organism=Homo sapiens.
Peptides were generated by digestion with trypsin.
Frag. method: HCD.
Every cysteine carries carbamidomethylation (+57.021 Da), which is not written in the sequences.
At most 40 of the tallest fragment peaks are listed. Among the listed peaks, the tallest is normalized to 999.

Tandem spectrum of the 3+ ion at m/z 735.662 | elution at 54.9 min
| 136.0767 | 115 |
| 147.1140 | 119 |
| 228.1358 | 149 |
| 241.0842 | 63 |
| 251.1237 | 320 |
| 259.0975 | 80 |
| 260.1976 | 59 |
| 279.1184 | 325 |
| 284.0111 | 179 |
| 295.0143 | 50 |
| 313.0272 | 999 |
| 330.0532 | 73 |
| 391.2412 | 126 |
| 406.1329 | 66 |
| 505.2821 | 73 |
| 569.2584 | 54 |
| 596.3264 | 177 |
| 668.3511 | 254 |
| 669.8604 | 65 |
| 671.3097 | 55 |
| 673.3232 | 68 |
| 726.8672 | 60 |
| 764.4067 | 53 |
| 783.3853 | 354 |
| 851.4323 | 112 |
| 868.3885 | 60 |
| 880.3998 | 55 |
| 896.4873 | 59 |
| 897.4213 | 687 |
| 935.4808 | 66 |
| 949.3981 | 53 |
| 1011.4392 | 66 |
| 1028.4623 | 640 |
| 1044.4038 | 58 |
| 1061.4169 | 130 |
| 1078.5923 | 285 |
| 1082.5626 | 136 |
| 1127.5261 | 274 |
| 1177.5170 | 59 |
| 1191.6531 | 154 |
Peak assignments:
ion	m/z
y7	897.4213
y8	1028.4623
y6	783.3853
y9	1127.5261
y5	668.3511
b2	228.1358
b9-NH3	1061.4169
y3	391.2412
y1	147.1140
Imm-Y	136.0767
y4	505.2821
b6	673.3232
y8-NH3	1011.4392
internal-EM[+15.9949]E	406.1329
b10	1177.5170
y2	260.1976
y7-NH3	880.3998
b8	949.3981
Interpretation: LNTNTEM[+15.9949]EEVMNDYNMLK 0.99
Modifications: oxidation on M7
Molecular formula: C90H145N23O35S3
Calculated monoisotopic mass: 2203.9436 Da
Backbone bonds with an ion: 12 of 17
Source protein: Intraflagellar transport protein 74 homolog (IFT74, Q96LB3)
Residues: 160-177
Taxon: Homo sapiens
Order not shown by the fragments: L1-N2, T3-E6, M7-E8